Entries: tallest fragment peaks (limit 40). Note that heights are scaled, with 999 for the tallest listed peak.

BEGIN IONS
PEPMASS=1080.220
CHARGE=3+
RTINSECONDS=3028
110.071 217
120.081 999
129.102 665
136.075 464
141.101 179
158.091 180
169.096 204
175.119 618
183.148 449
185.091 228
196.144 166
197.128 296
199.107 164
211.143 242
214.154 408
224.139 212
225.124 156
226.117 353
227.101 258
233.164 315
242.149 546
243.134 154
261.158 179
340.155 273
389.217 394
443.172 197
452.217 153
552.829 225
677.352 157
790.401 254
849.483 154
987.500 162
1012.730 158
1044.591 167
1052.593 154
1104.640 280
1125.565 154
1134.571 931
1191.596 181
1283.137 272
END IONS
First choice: QLFIGDSPIPQNYSVSASDDVRIEVGLYR
Confidence: 0.90
Lower-ranked matches: nothing close
PTMs: none
Elemental formula: C144H224N38O47
Calculated mass: 3237.6306 Da
Explained intensity: 69%
Labelled peaks: y1+ = 175.119 | y7+ = 849.483 | y9+ = 1104.640 | y9++ = 552.829 | y14++ = 790.401 | y20++ = 1134.571 | y23++ = 1283.137 | b2+ = 242.149 | b3+ = 389.217 | y1-NH3+ = 158.091 | y20-H2O++ = 1125.565 | b2-H2O+ = 224.139 | b2-NH3+ = 225.124 | a2+ = 214.154 | int. PI-CO = 183.148 | int. SP = 185.091 | int. PI = 211.143 | int. PQ = 226.117 | int. LF-CO = 233.164 | int. IE = 243.134 | int. LF = 261.158 | imm(F) = 120.081 | imm(Y) = 136.075

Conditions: The sample: run type: standard. Which fragmentation method? HCD. Source: synthetic peptides.